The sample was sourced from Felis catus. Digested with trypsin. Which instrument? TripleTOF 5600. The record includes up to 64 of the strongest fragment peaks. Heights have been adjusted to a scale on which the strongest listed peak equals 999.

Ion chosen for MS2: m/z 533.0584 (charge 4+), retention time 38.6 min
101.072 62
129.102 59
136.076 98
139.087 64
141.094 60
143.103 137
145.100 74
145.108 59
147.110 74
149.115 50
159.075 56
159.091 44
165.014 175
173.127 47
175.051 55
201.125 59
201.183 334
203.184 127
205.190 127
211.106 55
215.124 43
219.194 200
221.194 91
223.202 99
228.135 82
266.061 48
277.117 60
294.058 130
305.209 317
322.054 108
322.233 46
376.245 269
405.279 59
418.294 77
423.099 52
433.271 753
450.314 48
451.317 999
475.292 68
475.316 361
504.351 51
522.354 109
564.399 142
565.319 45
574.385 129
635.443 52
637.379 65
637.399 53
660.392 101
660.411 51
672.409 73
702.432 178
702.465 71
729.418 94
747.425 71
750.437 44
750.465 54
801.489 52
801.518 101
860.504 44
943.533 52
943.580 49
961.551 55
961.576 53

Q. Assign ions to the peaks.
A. immonium Q 101.072, cleaved tag 305.209, b1 376.245, y1 451.317, b2 475.316, y2 522.354, b3 574.385, y3 637.379, y4 750.465, b5 801.518

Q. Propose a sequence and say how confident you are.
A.
* [+304.2054]-AVVQVFEGTSGIDAK[+304.2054] (confidence 0.99)

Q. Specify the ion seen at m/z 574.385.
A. Ion b3 is the peak at m/z 574.385: the first 3 residues (AVV), charge 1+.

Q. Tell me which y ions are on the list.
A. y1, y2, y3 and y4.